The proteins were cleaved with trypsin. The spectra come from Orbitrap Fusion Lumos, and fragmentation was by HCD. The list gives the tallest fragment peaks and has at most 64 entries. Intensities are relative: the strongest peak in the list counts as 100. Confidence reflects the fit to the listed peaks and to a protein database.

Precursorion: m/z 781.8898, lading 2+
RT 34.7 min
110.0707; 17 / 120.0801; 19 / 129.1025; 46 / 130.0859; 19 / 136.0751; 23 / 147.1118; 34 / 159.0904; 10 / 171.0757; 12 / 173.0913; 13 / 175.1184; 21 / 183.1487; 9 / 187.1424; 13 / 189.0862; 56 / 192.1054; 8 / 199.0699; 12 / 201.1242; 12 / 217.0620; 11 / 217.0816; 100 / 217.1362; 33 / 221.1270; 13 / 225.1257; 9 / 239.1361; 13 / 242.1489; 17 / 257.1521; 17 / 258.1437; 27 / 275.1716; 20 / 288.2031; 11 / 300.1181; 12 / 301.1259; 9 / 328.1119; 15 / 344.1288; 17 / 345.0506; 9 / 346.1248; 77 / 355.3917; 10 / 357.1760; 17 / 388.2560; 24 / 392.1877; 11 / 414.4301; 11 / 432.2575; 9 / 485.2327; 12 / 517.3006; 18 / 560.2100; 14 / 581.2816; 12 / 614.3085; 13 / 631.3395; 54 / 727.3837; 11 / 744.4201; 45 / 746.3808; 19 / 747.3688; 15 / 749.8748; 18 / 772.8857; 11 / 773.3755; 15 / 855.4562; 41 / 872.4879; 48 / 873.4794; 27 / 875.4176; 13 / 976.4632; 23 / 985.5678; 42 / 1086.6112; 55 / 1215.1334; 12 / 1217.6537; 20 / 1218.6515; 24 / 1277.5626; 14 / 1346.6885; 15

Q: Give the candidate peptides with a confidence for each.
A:
  SEEMTLQINELQK - 0.99

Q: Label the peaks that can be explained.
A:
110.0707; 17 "?" / 120.0801; 19 "?" / 129.1025; 46 "y(1)-H2O" / 130.0859; 19 "y(1)-NH3" / 136.0751; 23 "?" / 147.1118; 34 "y(1)" / 159.0904; 10 "?" / 171.0757; 12 "?" / 173.0913; 13 "?" / 175.1184; 21 "?" / 183.1487; 9 "?" / 187.1424; 13 "?" / 189.0862; 56 "a(2)" / 192.1054; 8 "?" / 199.0699; 12 "b(2)-H2O" / 201.1242; 12 "?" / 217.0620; 11 "?" / 217.0816; 100 "b(2)" / 217.1362; 33 "?" / 221.1270; 13 "?" / 225.1257; 9 "?" / 239.1361; 13 "?" / 242.1489; 17 "int. LQ" / 257.1521; 17 "?" / 258.1437; 27 "y(2)-NH3" / 275.1716; 20 "y(2)" / 288.2031; 11 "?" / 300.1181; 12 "?" / 301.1259; 9 "?" / 328.1119; 15 "b(3)-H2O" / 344.1288; 17 "?" / 345.0506; 9 "?" / 346.1248; 77 "b(3)" / 355.3917; 10 "?" / 357.1760; 17 "int. INE" / 388.2560; 24 "y(3)" / 392.1877; 11 "?" / 414.4301; 11 "?" / 432.2575; 9 "?" / 485.2327; 12 "int. QINE" / 517.3006; 18 "y(4)" / 560.2100; 14 "b(5)-H2O" / 581.2816; 12 "?" / 614.3085; 13 "y(5)-NH3" / 631.3395; 54 "y(5)" / 727.3837; 11 "?" / 744.4201; 45 "y(6)" / 746.3808; 19 "?" / 747.3688; 15 "?" / 749.8748; 18 "?" / 772.8857; 11 "prec-H2O++" / 773.3755; 15 "prec-NH3++" / 855.4562; 41 "y(7)-NH3" / 872.4879; 48 "y(7)" / 873.4794; 27 "?" / 875.4176; 13 "?" / 976.4632; 23 "?" / 985.5678; 42 "y(8)" / 1086.6112; 55 "y(9)" / 1215.1334; 12 "?" / 1217.6537; 20 "y(10)" / 1218.6515; 24 "y(10) M+1" / 1277.5626; 14 "?" / 1346.6885; 15 "y(11)"

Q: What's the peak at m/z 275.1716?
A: The peak at m/z 275.1716 is the ion y(2), which here means the last 2 residues (QK), charge 1+.